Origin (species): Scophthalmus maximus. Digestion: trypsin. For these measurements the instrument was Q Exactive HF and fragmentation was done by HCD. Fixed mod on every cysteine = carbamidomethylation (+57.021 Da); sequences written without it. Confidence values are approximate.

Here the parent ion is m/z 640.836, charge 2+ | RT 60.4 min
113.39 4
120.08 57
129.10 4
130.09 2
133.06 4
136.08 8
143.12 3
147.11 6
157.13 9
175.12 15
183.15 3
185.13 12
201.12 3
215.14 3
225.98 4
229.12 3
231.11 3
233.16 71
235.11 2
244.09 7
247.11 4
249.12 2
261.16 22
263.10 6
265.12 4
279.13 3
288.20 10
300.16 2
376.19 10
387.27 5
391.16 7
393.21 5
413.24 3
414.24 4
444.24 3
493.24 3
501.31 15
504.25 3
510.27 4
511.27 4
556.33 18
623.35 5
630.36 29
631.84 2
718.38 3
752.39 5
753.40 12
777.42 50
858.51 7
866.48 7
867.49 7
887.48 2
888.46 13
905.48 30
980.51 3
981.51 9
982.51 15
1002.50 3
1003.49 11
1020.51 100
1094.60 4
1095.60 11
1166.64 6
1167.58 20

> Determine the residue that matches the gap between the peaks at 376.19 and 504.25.
The residue matching the gap of 128.06 is glutamine (Q), residue mass 128.06.

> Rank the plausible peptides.
LFDQFENVLR
Estimated confidence: very high, 99%

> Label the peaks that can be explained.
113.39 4 unknown
120.08 57 Imm-F
129.10 4 unknown
130.09 2 unknown
133.06 4 unknown
136.08 8 unknown
143.12 3 unknown
147.11 6 unknown
157.13 9 unknown
175.12 15 y1
183.15 3 unknown
185.13 12 unknown
201.12 3 unknown
215.14 3 unknown
225.98 4 unknown
229.12 3 unknown
231.11 3 unknown
233.16 71 a2
235.11 2 int FD-CO
244.09 7 int DQ
247.11 4 unknown
249.12 2 unknown
261.16 22 b2
263.10 6 int FD
265.12 4 unknown
279.13 3 unknown
288.20 10 y2
300.16 2 unknown
376.19 10 b3
387.27 5 y3
391.16 7 int FDQ
393.21 5 unknown
413.24 3 unknown
414.24 4 unknown
444.24 3 y7-H2O²⁺
493.24 3 unknown
501.31 15 y4
504.25 3 b4
510.27 4 unknown
511.27 4 unknown
556.33 18 unknown
623.35 5 unknown
630.36 29 y5
631.84 2 unknown
718.38 3 unknown
752.39 5 unknown
753.40 12 unknown
777.42 50 y6
858.51 7 unknown
866.48 7 unknown
867.49 7 unknown
887.48 2 y7-H2O
888.46 13 y7-NH3
905.48 30 y7
980.51 3 unknown
981.51 9 unknown
982.51 15 unknown
1002.50 3 y8-H2O
1003.49 11 unknown
1020.51 100 y8
1094.60 4 unknown
1095.60 11 unknown
1166.64 6 unknown
1167.58 20 y9

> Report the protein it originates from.
UDP-glucuronosyltransferase (F2P81_022751, A0A2U9CND9), residues 400 to 409; it is shared, with other genes numbering 1.